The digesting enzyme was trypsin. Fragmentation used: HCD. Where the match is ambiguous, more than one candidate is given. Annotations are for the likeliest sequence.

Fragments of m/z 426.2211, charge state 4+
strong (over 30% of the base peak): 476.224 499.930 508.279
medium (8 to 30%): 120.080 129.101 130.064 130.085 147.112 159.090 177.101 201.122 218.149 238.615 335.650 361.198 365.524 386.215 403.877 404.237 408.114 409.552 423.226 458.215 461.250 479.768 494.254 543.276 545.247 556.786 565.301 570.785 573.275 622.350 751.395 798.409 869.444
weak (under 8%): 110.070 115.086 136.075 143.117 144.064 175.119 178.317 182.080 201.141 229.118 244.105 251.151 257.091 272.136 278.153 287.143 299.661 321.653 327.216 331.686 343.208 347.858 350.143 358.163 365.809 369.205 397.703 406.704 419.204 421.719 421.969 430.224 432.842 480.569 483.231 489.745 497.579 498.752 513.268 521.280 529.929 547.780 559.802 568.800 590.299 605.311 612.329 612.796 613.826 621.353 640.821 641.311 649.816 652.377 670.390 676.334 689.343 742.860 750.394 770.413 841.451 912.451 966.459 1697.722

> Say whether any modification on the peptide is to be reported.
None to report.

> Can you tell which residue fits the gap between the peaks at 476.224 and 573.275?
Observed 97.051, residue mass 97.053, matched to proline (P).

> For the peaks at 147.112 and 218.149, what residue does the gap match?
Gap 71.037: alanine (A), residue mass 71.037.

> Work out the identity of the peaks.
ion	m/z
y1	147.112
y2	218.149
y4	461.250
y6	689.343
y7(2+)	423.226
y8(2+)	479.768
y9(2+)	508.279
y10(2+)	565.301
y11(2+)	613.826
y11(3+)	409.552
y13(3+)	499.930
b3	361.198
b4	476.224
b4(2+)	238.615
b5	573.275
b5(2+)	287.143
b12(2+)	649.816
b13(2+)	742.860
y1-H2O	129.101
y1-NH3	130.085
y2-NH3	201.122
y3-H2O	386.215
y10-NH3(2+)	556.786
y11-NH3(2+)	605.311
b4-H2O	458.215
b6-NH3(2+)	335.650
b9-NH3(2+)	498.752
b11-NH3(2+)	612.796
b12-H2O(2+)	640.821
b12-NH3(2+)	641.311
a2	177.101
prec-H2O(4+)	421.719
prec-NH3(4+)	421.969
internal GW	244.105
internal RD	272.136
internal GIR	327.216
internal FRD	419.204
internal RDPN	483.231
imm F	120.080
imm W	159.090

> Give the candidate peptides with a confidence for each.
{"GFRDPNGIRPMGWAK": "confident, 99%"}

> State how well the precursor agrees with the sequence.
Theoretical m/z 426.2215; mass error -1.0 ppm.